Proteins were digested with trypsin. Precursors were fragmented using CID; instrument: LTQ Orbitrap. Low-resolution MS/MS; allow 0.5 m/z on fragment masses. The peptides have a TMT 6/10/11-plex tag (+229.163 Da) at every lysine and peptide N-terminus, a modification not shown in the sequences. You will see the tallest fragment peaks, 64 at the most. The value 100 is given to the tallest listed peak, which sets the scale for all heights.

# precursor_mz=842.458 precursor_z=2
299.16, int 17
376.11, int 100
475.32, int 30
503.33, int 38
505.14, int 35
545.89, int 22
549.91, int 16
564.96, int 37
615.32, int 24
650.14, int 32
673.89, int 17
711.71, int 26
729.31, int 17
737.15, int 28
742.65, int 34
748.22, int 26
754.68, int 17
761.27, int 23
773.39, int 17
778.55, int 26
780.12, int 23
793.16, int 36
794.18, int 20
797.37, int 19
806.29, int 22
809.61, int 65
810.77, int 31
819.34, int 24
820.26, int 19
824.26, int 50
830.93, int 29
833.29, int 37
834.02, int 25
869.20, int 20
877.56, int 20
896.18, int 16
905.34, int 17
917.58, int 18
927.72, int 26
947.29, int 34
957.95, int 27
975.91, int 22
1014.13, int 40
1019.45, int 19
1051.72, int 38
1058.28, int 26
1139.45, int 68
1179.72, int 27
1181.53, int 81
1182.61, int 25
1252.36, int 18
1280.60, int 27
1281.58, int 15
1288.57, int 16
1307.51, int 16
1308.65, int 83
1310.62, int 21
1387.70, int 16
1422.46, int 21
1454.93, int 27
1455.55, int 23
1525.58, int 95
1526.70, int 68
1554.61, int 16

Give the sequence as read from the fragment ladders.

The precursor ion (m/z 842.458, charge 2+) has a neutral mass of 1682.901 Da.

The y series is read from the C-terminus and starts from water plus a proton (19.018):
y2 505.14: +486.12 = a gap (could be E + K(+229.16), in either order)
y4 761.27: +256.13 = a mass that would fit Q + Q
y5 947.29: +186.02 = W
y? 1181.53: +234.24 = unidentified residues
y? 1280.60: +99.07 = V
From the last y ion to the intact peptide (MH+): 403.31 = a gap (could be A + C, or S + S, after taking off the terminal +229.16, in either order)

b ions read from the N-terminal end; the starting point is a proton (1.007):
b? 503.33: +502.32 = a gap (could be S + W, after taking off the terminal +229.16, in either order)
b? 650.14: +146.81 = F
b? 737.15: +87.01 = S
b? 1179.72: +442.57 = unidentified residues
b? 1308.65: +128.93 = E
From the last b ion up to MH+ less water: 357.25 = K(+229.16)

Sequence with mass gaps: <403.31>VFSW<256.13>EK.

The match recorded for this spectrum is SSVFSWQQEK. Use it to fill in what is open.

403.31 Da is [TMT6plex]-SS, whose residues add up to 403.227.
256.13 Da is QQ, whose residues add up to 256.117.
The peptide's calculated mass is 1682.903 Da.

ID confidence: 99%
Annotation:
y2: 505.14
y4: 761.27
y5: 947.29
y7: 1181.53
y8: 1280.60
b3: 503.33
b4: 650.14
b5: 737.15
b8: 1179.72
b9: 1308.65
y3-H2O: 615.32
b6-H2O: 905.34
a3: 475.32
y1 or a2: 376.11
parent-H2O^2: 833.29
y7 M+1: 1182.61
y8 M+1: 1281.58